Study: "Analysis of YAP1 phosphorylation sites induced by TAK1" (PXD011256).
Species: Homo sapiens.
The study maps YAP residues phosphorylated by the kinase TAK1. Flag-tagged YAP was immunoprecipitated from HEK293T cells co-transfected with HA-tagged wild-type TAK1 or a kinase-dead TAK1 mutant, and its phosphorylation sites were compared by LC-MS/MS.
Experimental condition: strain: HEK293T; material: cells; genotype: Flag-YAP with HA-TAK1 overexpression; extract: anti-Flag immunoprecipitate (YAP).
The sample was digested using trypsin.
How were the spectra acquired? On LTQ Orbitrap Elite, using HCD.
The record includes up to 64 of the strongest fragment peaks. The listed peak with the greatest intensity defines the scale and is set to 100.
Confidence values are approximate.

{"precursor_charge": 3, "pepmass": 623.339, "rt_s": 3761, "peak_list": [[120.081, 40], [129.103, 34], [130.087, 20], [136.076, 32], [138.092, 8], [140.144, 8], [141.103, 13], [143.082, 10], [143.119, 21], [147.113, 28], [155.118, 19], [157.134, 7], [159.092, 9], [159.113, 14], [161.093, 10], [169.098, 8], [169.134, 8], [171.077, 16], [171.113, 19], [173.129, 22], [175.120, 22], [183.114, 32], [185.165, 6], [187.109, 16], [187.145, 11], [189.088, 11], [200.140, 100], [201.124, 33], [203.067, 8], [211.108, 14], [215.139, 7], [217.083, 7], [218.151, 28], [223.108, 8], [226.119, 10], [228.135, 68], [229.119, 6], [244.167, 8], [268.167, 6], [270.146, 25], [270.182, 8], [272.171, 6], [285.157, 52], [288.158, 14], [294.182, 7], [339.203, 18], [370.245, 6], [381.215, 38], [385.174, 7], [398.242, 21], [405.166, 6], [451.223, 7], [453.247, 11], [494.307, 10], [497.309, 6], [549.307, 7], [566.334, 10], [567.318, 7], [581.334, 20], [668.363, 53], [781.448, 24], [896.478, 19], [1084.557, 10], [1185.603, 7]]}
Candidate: NLGIVSVTSTDISSLYAK (confidence 99%)
Mods: none; Intensity explained: 72%; Protein match: tRNA (guanine(27)-N(2))-dimethyltransferase (TRMT1L, Q7Z2T5); Measured neutral mass: 1866.995 Da; Order taken from the database: N1-L2, S6-V7, S9-T10, S14-L15
Identified fragments:
mz,ion
147.11,y1
218.15,y2
381.22,y3
581.33,y5
668.36,y6
781.45,y7
896.48,y8
1084.56,y10
1185.60,y11
228.14,b2
285.16,b3
398.24,b4
497.31,b5
129.10,y1-H2O
130.09,y1-NH3
201.12,y2-NH3
211.11,b2-NH3
566.33,b6-H2O
567.32,b6-NH3
200.14,a2
370.25,a4
143.12,LG-CO internal
159.11,VS-CO internal
161.09,TS-CO internal
169.10,VS-H2O internal
171.08,TS-H2O internal
171.11,LG internal
187.11,VS internal
189.09,TS internal
217.08,TD internal
229.12,DI internal
270.15,SVT-H2O internal
270.18,GIV internal
288.16,SVT internal
405.17,TSTD internal
451.22,SSLY internal
136.08,imm(Y)